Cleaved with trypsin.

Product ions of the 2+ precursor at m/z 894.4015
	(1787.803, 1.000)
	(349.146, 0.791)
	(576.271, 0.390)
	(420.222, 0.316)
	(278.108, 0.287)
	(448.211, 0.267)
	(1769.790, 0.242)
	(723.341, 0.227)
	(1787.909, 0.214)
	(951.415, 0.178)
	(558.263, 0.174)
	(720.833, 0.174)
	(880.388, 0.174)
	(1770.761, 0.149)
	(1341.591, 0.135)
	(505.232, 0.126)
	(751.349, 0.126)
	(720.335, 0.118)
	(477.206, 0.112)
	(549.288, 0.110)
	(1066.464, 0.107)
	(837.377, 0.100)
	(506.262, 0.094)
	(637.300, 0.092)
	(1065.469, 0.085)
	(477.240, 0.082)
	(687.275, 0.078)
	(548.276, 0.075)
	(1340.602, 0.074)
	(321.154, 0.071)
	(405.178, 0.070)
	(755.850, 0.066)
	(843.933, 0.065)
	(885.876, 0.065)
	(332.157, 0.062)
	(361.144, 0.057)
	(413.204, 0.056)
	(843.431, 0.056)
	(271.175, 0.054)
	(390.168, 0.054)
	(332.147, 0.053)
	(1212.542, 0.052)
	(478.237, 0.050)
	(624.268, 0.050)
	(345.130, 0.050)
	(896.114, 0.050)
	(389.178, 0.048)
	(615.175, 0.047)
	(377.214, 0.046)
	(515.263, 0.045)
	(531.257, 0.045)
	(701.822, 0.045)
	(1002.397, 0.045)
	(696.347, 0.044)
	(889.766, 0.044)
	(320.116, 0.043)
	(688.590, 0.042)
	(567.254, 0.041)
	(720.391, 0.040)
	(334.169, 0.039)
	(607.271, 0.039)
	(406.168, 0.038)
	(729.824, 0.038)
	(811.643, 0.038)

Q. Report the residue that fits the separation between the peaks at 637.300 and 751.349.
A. Measured gap 114.049 versus residue mass 114.043: a match to asparagine (N).

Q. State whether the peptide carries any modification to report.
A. Negative.

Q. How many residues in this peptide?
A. The peptide has 17 residues.

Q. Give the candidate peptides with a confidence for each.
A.
- GGYAVGAFNAENMEMVK	very strong

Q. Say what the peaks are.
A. [(278.108, "b3"), (321.154, "a4"), (349.146, "b4"), (377.214, "y3"), (420.222, "a5"), (448.211, "b5"), (477.240, "a6"), (505.232, "b6"), (506.262, "y4"), (548.276, "a7"), (558.263, "b7-H2O"), (576.271, "b7"), (637.300, "y5"), (720.335, "y13(2+)"), (720.833, "y13(2+) M+1"), (723.341, "b8"), (751.349, "y6"), (755.850, "y14(2+)"), (837.377, "b9"), (880.388, "y7"), (885.876, "precursor-NH3(2+)"), (951.415, "y8"), (1065.469, "y9"), (1066.464, "y9 M+1"), (1212.542, "y10"), (1340.602, "y12"), (1787.803, "precursor")]